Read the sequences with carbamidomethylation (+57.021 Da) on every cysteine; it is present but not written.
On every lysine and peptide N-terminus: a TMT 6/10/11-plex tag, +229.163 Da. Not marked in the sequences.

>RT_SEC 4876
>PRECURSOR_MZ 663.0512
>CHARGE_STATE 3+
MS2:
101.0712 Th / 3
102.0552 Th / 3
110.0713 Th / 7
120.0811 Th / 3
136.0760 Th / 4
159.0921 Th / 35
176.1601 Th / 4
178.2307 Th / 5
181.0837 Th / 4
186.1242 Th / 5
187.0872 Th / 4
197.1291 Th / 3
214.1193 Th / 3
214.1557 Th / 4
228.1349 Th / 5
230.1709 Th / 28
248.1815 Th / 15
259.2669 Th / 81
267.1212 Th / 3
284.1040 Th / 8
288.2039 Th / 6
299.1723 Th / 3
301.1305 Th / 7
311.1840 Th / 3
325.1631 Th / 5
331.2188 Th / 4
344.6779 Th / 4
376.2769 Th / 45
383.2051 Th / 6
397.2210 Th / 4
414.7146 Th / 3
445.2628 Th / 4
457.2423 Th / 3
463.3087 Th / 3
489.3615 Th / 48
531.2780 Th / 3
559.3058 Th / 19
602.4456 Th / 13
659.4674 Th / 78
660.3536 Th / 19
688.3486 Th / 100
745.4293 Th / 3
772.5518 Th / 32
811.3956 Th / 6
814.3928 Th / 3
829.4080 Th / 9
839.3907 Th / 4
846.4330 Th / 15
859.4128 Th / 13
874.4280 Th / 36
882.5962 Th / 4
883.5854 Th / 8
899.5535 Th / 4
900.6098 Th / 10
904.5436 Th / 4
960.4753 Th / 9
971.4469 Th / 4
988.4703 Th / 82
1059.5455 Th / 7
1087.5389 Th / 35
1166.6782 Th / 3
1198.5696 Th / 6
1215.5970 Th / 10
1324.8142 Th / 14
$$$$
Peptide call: TGGNEWNVQIGILK [confident]
Elemental formula: C84[13C]8H149N21[15N]2O25 | Precursor error: +0.7 ppm | Share of listed intensity explained: 73% | Backbone bonds with an ion: 12 of 13 | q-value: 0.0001 | Protein: Putative endonuclease MutS2 (mutSB, P94545) | Taxon: Bacillus subtilis | Order taken from the database: none
Ion assignments: Imm-Q 101.0712 | Imm-E 102.0552 | Imm-W 159.0921 | NV-CO internal 186.1242 | NV internal 214.1193 | VQ internal 228.1349 | intact tag 230.1709 | QIG internal 299.1723 | WN internal 301.1305 | b1 331.2188 | y1 376.2769 | b3 445.2628 | y2 489.3615 | b4 559.3058 | y3 602.4456 | y4 659.4674 | a5 660.3536 | b5 688.3486 | y5 772.5518 | a6 846.4330 | b6 874.4280 | y6-NH3 883.5854 | y6 900.6098 | a7 960.4753 | b7-NH3 971.4469 | b7 988.4703 | a8 1059.5455 | b8 1087.5389 | b9-NH3 1198.5696 | b9 1215.5970

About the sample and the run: Derived from Bacillus subtilis PY79. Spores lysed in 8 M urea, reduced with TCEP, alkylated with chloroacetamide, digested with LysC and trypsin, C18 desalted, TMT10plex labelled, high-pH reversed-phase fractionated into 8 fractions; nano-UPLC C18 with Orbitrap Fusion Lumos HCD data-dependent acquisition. Sample details: strain: PY79; material: mature spores; extract: high pH reversed-phase peptide fraction; fraction: 6. The proteins had been digested by trypsin.